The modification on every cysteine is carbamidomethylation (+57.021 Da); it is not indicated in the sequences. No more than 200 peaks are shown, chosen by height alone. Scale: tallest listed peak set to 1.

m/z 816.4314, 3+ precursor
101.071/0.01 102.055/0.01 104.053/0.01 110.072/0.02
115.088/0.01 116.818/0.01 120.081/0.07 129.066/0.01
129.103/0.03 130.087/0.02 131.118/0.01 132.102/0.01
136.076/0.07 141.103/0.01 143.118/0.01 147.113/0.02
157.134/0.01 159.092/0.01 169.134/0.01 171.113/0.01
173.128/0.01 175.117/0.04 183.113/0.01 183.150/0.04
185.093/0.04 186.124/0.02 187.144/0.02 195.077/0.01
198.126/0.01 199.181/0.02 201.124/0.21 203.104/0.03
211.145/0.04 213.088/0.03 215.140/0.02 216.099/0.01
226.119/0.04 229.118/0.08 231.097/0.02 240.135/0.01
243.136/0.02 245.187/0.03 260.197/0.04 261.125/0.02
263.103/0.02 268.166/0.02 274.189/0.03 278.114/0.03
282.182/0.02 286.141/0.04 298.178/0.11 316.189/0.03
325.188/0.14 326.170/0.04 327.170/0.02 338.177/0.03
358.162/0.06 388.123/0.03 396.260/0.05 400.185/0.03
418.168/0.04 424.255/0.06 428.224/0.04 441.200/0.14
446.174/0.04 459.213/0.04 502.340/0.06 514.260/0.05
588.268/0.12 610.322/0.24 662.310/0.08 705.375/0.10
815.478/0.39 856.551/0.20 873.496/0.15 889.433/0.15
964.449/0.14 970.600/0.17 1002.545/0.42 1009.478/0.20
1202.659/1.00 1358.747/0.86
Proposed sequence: TTLLTEMNNAGVTVEEEINKLK - very likely, 90%
Formula: C104H179N27O38S | Theoretical neutral mass: 2446.2625 Da | Explained intensity: 51% | Backbone bonds with an ion: 9 of 21 | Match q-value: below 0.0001 | Source protein: Putative transmembrane protein (BN1205_045810, B9QFL1) | Position in protein: 294-315 | Measured neutral mass: 2446.272 Da | Order not fixed by the main ion series: L4-A10, G11-V12, T13-V14, E16-I18, N19-K20
Interpreted peaks: y1 147.113 | y2 260.197 | y4 502.340 | y7 873.496 | y8 1002.545 | y10 1202.659 | y12 1358.747 | b2 203.104 | b3 316.189 | y1-H2O 129.103 | y1-NH3 130.087 | b2-H2O 185.093 | b3-H2O 298.178 | internal AG-CO 101.071 | internal AG 129.066 | internal VT-CO 173.128 | internal VT-H2O 183.113 | internal TL-CO 187.144 | internal VT 201.124 | internal TE-H2O 213.088 | internal TL 215.140 | internal VE 229.118 | internal TE 231.097 | internal EI 243.136 | internal VEE 358.162 | E immonium 102.055 | M immonium 104.053

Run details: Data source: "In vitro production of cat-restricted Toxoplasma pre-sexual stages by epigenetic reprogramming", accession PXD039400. Species in the dataset: Homo sapiens and Toxoplasma gondii RH. Sample conditions: strain: RH AP2XII-1 mAID / AP2XI-2 mAID; material: infected human foreskin fibroblast cells; genotype: AP2XII-1 and AP2XI-2 conditional double knockdown (auxin-inducible degron); treatment: indole-3-acetic acid (AP2 depletion); time: 48 h; medium: DMEM with 10% fetal bovine serum. The protease used was trypsin. Data acquired on Q Exactive HF.